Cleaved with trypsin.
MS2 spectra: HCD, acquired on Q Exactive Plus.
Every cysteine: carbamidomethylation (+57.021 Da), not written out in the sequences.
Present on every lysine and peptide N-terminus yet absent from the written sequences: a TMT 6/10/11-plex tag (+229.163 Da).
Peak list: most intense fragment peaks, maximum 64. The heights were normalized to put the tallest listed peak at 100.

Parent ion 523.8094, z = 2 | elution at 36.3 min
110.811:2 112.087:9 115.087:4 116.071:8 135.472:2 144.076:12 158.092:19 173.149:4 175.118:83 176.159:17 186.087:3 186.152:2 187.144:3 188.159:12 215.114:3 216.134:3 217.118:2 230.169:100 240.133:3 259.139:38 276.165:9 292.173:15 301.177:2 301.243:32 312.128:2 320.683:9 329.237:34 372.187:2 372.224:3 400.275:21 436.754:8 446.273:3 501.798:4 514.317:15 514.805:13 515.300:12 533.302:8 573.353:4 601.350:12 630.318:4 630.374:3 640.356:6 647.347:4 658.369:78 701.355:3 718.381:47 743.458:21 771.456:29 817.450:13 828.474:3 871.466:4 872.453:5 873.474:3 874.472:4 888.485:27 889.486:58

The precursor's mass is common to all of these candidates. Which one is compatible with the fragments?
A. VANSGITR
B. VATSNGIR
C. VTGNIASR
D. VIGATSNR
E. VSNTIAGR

Selected: A, VANSGITR. Matches among the b and y ions: 12 for A, 5 for B, 5 for C, 3 for D and 3 for E.

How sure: firm
Peak assignments: 112.087 R-NH3 immonium, 158.092 y1-NH3+, 175.118 y1+, 186.087 int(AN), 230.169 tag ion, 259.139 y2-NH3+, 276.165 y2+, 301.243 a1+, 329.237 b1+, 372.187 int(NSGI), 372.224 y3-NH3+, 400.275 b2+, 446.273 y4+, 514.317 b3+, 514.805 precursor-H2O++, 515.300 precursor-NH3++, 533.302 y5+, 573.353 a4+, 601.350 b4+, 630.318 y6-NH3+, 630.374 a5+, 640.356 b5-H2O+, 647.347 y6+, 658.369 b5+, 701.355 y7-NH3+, 718.381 y7+, 743.458 a6+, 771.456 b6+